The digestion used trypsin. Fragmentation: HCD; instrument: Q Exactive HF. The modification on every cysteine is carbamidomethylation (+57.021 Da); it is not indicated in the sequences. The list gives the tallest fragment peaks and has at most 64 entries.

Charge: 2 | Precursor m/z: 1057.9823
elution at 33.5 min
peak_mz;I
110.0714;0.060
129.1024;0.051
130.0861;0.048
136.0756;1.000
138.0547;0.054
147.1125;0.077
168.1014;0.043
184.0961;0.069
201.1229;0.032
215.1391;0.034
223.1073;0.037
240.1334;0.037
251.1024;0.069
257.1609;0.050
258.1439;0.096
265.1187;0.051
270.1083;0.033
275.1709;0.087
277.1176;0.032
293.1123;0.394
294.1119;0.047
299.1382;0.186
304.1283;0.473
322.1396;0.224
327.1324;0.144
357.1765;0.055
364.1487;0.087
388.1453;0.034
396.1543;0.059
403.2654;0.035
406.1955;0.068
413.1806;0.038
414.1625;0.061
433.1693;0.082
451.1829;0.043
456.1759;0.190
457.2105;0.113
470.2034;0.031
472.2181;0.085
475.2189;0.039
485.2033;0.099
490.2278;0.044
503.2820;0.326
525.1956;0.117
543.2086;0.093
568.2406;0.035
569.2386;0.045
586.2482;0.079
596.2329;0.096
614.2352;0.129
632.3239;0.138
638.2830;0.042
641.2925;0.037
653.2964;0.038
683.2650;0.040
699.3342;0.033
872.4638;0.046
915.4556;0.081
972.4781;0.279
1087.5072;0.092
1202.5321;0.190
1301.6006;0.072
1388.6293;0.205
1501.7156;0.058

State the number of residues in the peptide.
The peptide has 17 residues.

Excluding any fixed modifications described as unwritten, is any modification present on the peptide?
Yes, as follows: succinylation on K15.

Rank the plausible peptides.
ASYYEISVDDGPWEK(succ)QK
Assignment confidence: confident
Alternatives: none

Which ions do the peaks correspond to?
y1-H2O+ 129.1024 | y1-NH3+ 130.0861 | immonium Y 136.0756 | y1+ 147.1125 | internal-IS 201.1229 | internal-SY-CO 223.1073 | internal-SY 251.1024 | y2-H2O+ 257.1609 | y2-NH3+ 258.1439 | internal-YE-CO 265.1187 | internal-DGP 270.1083 | y2+ 275.1709 | internal-YE 293.1123 | internal-YY-CO 299.1382 | b3-H2O+ 304.1283 | b3+ 322.1396 | internal-YY 327.1324 | internal-K(succ)Q 357.1765 | internal-SYY-H2O 396.1543 | internal-YEI 406.1955 | internal-PWE 413.1806 | internal-SYY 414.1625 | internal-YYE 456.1759 | a4+ 457.2105 | internal-GPWE 470.2034 | b4+ 485.2033 | y3+ 503.2820 | internal-SYYE 543.2086 | b5-H2O+ 596.2329 | y4+ 632.3239 | internal-PWEK(succ) 641.2925 | y6+ 915.4556 | y7+ 972.4781 | y8+ 1087.5072 | y9+ 1202.5321 | y10+ 1301.6006 | y11+ 1388.6293 | y12+ 1501.7156

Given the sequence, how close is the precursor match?
The theoretical m/z is 1057.9813, which gives an error of +1.0 ppm.

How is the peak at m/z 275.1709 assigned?
The ion y2+ gives the peak at m/z 275.1709; it corresponds to the last 2 residues (QK), charge 1+.

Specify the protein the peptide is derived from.
NAD kinase 2, mitochondrial (Nadk2, Q8C5H8), residues 298 to 314.

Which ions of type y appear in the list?
y1, y2, y3, y4, y6, y7, y8, y9, y10, y11 and y12.